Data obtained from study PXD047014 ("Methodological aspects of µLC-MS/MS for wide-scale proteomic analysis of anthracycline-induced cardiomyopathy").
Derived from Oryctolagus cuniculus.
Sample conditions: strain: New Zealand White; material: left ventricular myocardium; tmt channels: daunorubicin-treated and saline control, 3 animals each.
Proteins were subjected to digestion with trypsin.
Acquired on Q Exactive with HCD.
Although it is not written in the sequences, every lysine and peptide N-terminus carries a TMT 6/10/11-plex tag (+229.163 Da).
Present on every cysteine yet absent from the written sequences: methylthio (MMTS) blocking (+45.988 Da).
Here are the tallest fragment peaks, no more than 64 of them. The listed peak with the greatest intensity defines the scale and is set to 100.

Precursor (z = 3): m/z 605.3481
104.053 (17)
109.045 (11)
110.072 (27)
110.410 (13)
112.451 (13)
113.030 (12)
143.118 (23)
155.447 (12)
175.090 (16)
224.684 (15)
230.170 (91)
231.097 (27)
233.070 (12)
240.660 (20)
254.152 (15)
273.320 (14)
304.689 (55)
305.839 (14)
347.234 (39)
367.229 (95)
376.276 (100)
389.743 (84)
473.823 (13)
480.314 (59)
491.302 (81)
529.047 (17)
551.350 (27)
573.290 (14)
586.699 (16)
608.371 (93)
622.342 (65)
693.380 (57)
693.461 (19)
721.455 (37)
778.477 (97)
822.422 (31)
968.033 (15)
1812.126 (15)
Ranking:
1) HLAGLGLTEAMDK	99%
Modifications: only the fixed ones | Molecular formula: C74[13C]8H138N18[15N]2O23S | Monoisotopic mass: 1813.0173 Da | Matched intensity: 78% | From protein: Serpin H1 (SERPINH1, G1TV79) | Location: 103-115 | Observed mass: 1813.022 Da
Identified fragments:
376.28 → y1
778.48 → b6
367.23 → b1
608.37 → b4
230.17 → cleaved tag
389.74 → b6^2
491.30 → y2
622.34 → y3
480.31 → b2
693.38 → y4
304.69 → b4^2
721.46 → b5
822.42 → y5
110.07 → imm H
231.10 → int TE
551.35 → b3
240.66 → b2^2
693.46 → a5
104.05 → imm M